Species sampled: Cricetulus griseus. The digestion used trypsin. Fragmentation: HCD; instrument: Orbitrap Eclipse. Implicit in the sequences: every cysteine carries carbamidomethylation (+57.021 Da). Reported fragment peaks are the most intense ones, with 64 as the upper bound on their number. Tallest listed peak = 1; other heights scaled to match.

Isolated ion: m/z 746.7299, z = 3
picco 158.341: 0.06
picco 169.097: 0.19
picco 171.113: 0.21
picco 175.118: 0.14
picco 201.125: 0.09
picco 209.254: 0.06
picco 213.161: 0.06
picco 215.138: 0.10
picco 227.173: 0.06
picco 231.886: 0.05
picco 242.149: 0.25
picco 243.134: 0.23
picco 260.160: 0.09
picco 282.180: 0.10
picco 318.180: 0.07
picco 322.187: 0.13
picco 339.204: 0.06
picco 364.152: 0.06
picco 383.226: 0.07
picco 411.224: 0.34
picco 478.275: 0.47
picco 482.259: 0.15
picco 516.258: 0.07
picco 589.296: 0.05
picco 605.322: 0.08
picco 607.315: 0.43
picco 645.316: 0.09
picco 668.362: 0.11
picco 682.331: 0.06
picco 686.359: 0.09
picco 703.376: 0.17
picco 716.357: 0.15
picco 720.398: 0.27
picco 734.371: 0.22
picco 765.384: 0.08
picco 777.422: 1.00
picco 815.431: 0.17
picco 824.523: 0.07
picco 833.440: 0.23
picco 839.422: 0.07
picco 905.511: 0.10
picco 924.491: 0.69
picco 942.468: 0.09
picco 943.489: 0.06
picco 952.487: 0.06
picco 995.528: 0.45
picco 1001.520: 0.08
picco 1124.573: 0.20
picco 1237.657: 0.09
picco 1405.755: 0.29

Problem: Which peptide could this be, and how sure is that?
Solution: AVFTDSLVPALEAFGLEGVFR [almost certain, 99%]

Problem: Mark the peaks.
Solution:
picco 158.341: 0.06 ?
picco 169.097: 0.19 PA internal
picco 171.113: 0.21 b2
picco 175.118: 0.14 y1
picco 201.125: 0.09 ?
picco 209.254: 0.06 ?
picco 213.161: 0.06 LV internal
picco 215.138: 0.10 LE-CO internal
picco 227.173: 0.06 ?
picco 231.886: 0.05 ?
picco 242.149: 0.25 ?
picco 243.134: 0.23 LE internal
picco 260.160: 0.09 ?
picco 282.180: 0.10 PAL internal
picco 318.180: 0.07 b3
picco 322.187: 0.13 y2
picco 339.204: 0.06 ?
picco 364.152: 0.06 ?
picco 383.226: 0.07 ?
picco 411.224: 0.34 PALE internal
picco 478.275: 0.47 y4
picco 482.259: 0.15 PALEA internal
picco 516.258: 0.07 ?
picco 589.296: 0.05 ?
picco 605.322: 0.08 ?
picco 607.315: 0.43 y5
picco 645.316: 0.09 ?
picco 668.362: 0.11 ?
picco 682.331: 0.06 ?
picco 686.359: 0.09 ?
picco 703.376: 0.17 y13 2+
picco 716.357: 0.15 b7-H2O
picco 720.398: 0.27 y6
picco 734.371: 0.22 b7
picco 765.384: 0.08 ?
picco 777.422: 1.00 y7
picco 815.431: 0.17 b8-H2O
picco 824.523: 0.07 ?
picco 833.440: 0.23 b8
picco 839.422: 0.07 ?
picco 905.511: 0.10 ?
picco 924.491: 0.69 y8
picco 942.468: 0.09 ?
picco 943.489: 0.06 ?
picco 952.487: 0.06 y18-NH3 2+
picco 995.528: 0.45 y9
picco 1001.520: 0.08 b10
picco 1124.573: 0.20 y10
picco 1237.657: 0.09 y11
picco 1405.755: 0.29 y13

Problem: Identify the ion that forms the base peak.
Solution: The annotation at m/z 777.422 is y7, which stands for the last 7 residues (GLEGVFR), charge 1+.

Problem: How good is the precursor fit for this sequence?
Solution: m/z (calc) = 746.7317; error = -2.4 ppm.

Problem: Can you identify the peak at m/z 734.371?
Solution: m/z 734.371 is assigned as b7, that is, the first 7 residues (AVFTDSL), charge 1+.